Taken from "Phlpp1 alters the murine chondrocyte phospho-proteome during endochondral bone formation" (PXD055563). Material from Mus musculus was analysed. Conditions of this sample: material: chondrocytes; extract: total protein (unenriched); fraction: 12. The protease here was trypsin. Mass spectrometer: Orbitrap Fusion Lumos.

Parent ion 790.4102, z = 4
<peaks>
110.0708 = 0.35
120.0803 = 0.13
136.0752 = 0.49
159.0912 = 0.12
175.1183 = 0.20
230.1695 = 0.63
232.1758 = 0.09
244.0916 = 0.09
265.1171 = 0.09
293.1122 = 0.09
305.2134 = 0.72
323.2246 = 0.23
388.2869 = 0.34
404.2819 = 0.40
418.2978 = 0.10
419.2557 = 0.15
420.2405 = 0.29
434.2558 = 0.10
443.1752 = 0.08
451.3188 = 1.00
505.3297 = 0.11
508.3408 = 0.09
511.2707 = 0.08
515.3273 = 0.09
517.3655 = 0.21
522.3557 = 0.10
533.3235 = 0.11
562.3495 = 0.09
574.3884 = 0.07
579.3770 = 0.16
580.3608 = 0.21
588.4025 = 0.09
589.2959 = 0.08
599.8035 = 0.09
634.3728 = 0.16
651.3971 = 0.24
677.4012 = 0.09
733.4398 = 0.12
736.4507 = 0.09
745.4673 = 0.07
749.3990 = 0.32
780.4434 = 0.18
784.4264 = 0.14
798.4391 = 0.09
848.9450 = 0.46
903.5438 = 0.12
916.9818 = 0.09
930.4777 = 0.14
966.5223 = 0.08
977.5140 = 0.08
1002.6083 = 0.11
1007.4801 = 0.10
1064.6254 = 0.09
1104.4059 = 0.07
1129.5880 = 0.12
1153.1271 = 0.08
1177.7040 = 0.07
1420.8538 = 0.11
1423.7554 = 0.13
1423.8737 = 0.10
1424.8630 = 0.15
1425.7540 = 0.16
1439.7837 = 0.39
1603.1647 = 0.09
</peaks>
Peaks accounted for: 451.32 y1 | 580.36 y2 | 651.40 y3 | 780.44 y4 | 420.24 b1 | 533.32 b2 | 634.37 b3 | 749.40 b4 | 1007.48 b6 | 1439.78 b7 | 784.43 b8(2+) | 848.95 b9(2+) | 930.48 b10(2+) | 562.35 y2-18 | 505.33 a2 | 136.08 immonium Y | 305.21 whole tag
Best candidate: (+304.21)-DLTDEEK(+304.21)QEYLNEYEAEK(+304.21) [high]
Calculated monoisotopic mass: 3157.6125 Da | Bond coverage: 13 of 17 | Protein: SWI/SNF-related matrix-associated actin-dependent regulator of chromatin subfamily E member 1 (Smarce1, O54941) | Protein positions: 106-123 | Neutral mass: 3157.612 Da | Stretches of unproven order: L11-Y14